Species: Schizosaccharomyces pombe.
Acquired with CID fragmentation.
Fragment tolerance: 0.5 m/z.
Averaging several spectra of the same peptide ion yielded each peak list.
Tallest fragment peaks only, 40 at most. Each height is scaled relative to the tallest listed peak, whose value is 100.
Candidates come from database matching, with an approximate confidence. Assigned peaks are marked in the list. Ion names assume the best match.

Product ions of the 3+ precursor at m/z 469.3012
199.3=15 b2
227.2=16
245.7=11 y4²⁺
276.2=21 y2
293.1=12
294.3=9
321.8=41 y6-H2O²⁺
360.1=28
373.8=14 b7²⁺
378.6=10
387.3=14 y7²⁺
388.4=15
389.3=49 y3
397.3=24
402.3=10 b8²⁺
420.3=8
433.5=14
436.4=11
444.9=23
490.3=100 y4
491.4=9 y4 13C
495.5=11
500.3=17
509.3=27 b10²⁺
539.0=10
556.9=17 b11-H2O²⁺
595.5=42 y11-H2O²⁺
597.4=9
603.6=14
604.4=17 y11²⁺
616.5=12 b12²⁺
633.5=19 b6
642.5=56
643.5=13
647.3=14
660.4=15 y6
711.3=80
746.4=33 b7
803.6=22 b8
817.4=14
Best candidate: VVLHALLGLTITR
Probability correct: 0.99
Chemical formula: C65H116N18O16 | Source protein: U3 small nucleolar RNA-associated protein 20 (utp20, O60055) | Protein positions: 652-664 | Residues whose order the peaks leave open: L3-L6